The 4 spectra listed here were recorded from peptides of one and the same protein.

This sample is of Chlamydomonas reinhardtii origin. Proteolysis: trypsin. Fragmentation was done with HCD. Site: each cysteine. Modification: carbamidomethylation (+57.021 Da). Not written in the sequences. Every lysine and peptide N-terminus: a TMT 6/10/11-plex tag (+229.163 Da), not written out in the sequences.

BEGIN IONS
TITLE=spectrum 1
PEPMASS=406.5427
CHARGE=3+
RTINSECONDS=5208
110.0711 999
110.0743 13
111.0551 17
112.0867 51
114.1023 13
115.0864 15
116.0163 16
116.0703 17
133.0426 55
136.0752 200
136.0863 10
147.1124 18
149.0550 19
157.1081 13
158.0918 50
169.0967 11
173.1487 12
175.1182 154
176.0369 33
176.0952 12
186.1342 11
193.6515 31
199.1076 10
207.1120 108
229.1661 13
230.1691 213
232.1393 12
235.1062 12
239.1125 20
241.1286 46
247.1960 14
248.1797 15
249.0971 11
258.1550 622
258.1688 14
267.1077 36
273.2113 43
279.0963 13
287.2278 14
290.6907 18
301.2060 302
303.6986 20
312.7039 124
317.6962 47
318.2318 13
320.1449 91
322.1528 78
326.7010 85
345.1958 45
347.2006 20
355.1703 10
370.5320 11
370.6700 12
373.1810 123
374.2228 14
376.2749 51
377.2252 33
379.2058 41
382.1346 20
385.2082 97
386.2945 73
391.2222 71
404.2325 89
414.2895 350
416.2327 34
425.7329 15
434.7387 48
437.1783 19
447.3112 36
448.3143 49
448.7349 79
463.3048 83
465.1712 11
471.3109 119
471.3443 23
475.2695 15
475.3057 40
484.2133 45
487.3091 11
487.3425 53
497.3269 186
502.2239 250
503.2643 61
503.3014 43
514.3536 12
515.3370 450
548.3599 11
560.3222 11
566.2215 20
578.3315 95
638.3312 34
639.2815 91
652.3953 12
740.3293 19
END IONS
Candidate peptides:
1) AITHEDM[Oxidation]R (0.99)
Explained peaks:
  110.0711 imm H
  112.0867 imm R-NH3
  157.1081 y1-H2O
  158.0918 y1-NH3
  175.1182 y1
  230.1691 cleaved tag
  239.1125 internal TH
  249.0971 internal HE-H2O
  258.1550 y2-CH4SO
  267.1077 internal HE
  273.2113 a1
  301.2060 b1
  317.6962 b4-H2O++
  322.1528 y2
  326.7010 b4++
  373.1810 y3-CH4SO
  382.1346 internal HED
  385.2082 precursor-CH4SO+++
  386.2945 a2
  391.2222 b5++
  414.2895 b2
  437.1783 y3
  448.7349 b6++
  487.3425 a3
  497.3269 b3-H2O
  502.2239 y4-CH4SO
  515.3370 b3
  566.2215 y4
  639.2815 y5-CH4SO
  652.3953 b4
  740.3293 y6-CH4SO

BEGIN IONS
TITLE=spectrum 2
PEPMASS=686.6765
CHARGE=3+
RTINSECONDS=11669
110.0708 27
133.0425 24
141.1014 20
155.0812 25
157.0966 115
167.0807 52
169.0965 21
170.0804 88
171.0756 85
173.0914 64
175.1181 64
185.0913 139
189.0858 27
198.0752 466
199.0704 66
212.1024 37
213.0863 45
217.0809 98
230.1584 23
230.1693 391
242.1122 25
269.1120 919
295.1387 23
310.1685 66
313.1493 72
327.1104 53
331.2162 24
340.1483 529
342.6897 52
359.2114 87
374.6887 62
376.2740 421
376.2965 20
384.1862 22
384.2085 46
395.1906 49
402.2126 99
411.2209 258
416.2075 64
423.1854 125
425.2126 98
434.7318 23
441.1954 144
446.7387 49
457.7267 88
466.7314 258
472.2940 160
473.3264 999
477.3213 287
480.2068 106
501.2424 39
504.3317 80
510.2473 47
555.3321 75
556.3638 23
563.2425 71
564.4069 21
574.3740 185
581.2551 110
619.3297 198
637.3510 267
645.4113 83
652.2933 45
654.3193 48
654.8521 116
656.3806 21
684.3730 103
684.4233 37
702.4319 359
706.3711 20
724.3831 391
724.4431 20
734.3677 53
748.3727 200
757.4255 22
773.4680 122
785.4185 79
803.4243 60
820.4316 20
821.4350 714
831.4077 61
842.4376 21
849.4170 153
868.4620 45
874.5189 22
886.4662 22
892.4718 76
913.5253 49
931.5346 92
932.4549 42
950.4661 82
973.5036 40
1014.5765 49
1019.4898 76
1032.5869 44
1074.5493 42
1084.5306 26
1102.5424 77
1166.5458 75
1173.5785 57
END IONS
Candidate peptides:
1) ELM[Oxidation]ETTSEAPSCTK (0.99)
Explained peaks:
  133.0425 imm C(cam)
  230.1584 y2-H2O++
  230.1693 cleaved tag
  331.2162 a1
  359.2114 b1
  376.2740 y1
  402.2126 y5-H2O++
  411.2209 y5++
  446.7387 y6++
  472.2940 b2
  477.3213 y2
  555.3321 b3-CH4SO
  619.3297 b3
  637.3510 y3
  684.3730 b4-CH4SO
  706.3711 y4-H2O
  724.3831 y4
  748.3727 b4
  785.4185 b5-CH4SO
  803.4243 y5-H2O
  821.4350 y5
  831.4077 b5-H2O
  849.4170 b5
  886.4662 b6-CH4SO
  892.4718 y6
  932.4549 b6-H2O
  950.4661 b6
  973.5036 b7-CH4SO
  1019.4898 b7-H2O
  1102.5424 b8-CH4SO
  1166.5458 b8
  1173.5785 b9-CH4SO

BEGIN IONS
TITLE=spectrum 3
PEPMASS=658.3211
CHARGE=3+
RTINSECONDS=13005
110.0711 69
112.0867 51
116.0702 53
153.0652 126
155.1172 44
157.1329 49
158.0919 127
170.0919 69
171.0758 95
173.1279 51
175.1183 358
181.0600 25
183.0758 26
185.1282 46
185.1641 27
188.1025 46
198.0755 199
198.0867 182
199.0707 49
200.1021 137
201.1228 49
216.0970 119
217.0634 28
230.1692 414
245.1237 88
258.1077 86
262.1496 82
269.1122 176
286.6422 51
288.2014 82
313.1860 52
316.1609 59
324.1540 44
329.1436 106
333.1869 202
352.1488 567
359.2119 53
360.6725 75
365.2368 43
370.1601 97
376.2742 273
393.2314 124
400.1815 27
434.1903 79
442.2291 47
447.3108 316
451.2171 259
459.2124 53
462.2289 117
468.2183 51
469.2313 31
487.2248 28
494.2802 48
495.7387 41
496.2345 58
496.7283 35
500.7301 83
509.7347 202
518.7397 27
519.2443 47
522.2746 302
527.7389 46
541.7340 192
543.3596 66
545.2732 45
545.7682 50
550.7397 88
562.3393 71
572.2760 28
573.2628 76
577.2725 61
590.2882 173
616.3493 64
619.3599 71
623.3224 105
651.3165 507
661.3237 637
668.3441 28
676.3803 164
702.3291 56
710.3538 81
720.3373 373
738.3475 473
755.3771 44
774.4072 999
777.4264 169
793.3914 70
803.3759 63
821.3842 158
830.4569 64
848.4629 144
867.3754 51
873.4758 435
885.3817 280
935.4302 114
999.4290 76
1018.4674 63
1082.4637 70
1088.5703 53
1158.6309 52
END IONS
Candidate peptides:
1) YEESM[Oxidation]NTVLAQEASR (0.99)
Explained peaks:
  112.0867 imm R-NH3
  157.1329 internal LA-CO
  158.0919 y1-NH3
  173.1279 internal TV-CO
  175.1183 y1
  185.1282 internal LA
  188.1025 internal NT-CO
  198.0867 internal NT-H2O
  200.1021 internal AQ
  201.1228 internal TV
  216.0970 internal NT
  230.1692 cleaved tag
  245.1237 y2-NH3
  258.1077 internal QE
  262.1496 y2
  286.6422 y5-H2O++
  313.1860 internal LAQ
  316.1609 y3-NH3
  329.1436 internal AQE
  333.1869 y3
  365.2368 a1
  393.2314 b1
  400.1815 internal AQEA
  442.2291 internal LAQE
  462.2289 y4
  494.2802 a2
  522.2746 b2
  572.2760 y5-H2O
  573.2628 y5-NH3
  590.2882 y5
  623.3224 a3
  651.3165 b3
  661.3237 y6
  710.3538 a4
  720.3373 b4-H2O
  738.3475 b4
  774.4072 y7
  821.3842 b5-CH4SO
  867.3754 b5-H2O
  873.4758 y8
  885.3817 b5
  935.4302 b6-CH4SO
  999.4290 b6
  1082.4637 b7-H2O
  1088.5703 y10

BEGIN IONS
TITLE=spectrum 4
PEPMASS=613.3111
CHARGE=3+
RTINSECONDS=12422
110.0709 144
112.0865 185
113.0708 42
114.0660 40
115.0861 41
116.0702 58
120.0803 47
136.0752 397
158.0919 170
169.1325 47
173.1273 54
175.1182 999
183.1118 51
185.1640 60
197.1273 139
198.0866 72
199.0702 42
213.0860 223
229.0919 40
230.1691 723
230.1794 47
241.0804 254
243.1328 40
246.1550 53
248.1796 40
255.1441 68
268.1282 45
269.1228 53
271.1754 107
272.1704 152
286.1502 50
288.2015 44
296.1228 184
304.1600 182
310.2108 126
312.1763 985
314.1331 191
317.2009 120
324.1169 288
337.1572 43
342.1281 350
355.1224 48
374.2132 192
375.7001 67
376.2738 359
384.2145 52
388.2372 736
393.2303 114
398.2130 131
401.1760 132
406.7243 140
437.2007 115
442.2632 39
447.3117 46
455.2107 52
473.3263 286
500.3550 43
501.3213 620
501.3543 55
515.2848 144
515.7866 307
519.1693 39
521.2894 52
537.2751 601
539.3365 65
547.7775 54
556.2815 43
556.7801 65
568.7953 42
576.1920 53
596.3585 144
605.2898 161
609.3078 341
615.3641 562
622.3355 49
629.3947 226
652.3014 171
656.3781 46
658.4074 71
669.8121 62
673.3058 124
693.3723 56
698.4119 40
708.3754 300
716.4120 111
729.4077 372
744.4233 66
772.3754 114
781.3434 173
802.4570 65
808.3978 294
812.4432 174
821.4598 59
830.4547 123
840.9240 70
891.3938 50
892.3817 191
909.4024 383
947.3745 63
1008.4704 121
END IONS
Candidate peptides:
1) SAINNTVQEDYGAAR (0.99)
Explained peaks:
  112.0865 imm R-NH3
  136.0752 imm Y
  158.0919 y1-NH3
  175.1182 y1
  230.1691 cleaved tag
  246.1550 y2
  317.2009 b1
  374.2132 y4
  388.2372 b2
  473.3263 a3
  501.3213 b3
  537.2751 y5
  615.3641 b4
  652.3014 y6
  729.4077 b5
  781.3434 y7
  802.4570 a6
  812.4432 b6-H2O
  830.4547 b6
  891.3938 y8-H2O
  892.3817 y8-NH3
  909.4024 y8
  1008.4704 y9
Probable second peptide in the scan: YQTADERDEIVLR (3+), giving y2 288.2015, y4 500.3550, b2 521.2894, b3 622.3355, y5 629.3947, b4 693.3723, y6 744.4233, b5 808.3978

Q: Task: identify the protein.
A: AAA+ ATPase domain-containing protein (CHLRE_16g685450v5, A0A2K3CUR8).